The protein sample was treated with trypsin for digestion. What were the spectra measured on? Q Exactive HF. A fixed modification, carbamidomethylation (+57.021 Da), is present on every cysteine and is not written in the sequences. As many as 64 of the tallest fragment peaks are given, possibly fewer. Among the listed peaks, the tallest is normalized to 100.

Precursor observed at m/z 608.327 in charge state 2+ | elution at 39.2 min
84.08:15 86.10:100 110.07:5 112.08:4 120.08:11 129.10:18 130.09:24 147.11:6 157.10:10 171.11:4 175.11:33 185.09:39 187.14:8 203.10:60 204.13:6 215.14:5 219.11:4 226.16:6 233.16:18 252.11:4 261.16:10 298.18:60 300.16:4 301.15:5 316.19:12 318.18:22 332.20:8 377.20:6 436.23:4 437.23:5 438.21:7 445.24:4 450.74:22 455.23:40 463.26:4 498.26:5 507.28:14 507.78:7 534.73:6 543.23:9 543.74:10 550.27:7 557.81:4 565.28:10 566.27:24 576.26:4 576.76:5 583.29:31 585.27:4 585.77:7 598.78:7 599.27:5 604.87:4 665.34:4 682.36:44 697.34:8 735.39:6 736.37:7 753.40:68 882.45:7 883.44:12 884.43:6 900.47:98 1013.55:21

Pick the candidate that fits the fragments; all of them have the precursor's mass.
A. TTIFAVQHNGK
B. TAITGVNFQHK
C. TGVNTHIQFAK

Chosen: A (TTIFAVQHNGK). Compare the matched b and y ions: 16 for A, 2 for B and 2 for C.

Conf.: 99%
Peaks accounted for: [(86.10, "imm L/I"), (900.47, "y8"), (753.40, "y7"), (203.10, "b2"), (298.18, "b3-H2O"), (682.36, "y6"), (455.23, "y4"), (185.09, "b2-H2O"), (175.11, "a2"), (583.29, "y5"), (130.09, "y1-NH3"), (566.27, "y5-NH3"), (450.74, "y8^2"), (318.18, "y3"), (1013.55, "y9"), (233.16, "int IF-CO"), (129.10, "y1-H2O"), (84.08, "imm K-NH3"), (507.28, "y9^2"), (883.44, "y8-NH3"), (316.19, "b3"), (120.08, "imm F"), (261.16, "int IF"), (187.14, "int TI-CO"), (332.20, "int IFA"), (736.37, "y7-NH3"), (438.21, "y4-NH3"), (377.20, "y7^2"), (204.13, "y2"), (147.11, "y1"), (437.23, "y4-H2O"), (110.07, "imm H"), (215.14, "int TI"), (301.15, "y3-NH3"), (252.11, "int HN"), (445.24, "b4-H2O"), (557.81, "y10^2"), (436.23, "int AVQH"), (171.11, "int AV"), (219.11, "int FA"), (463.26, "b4")]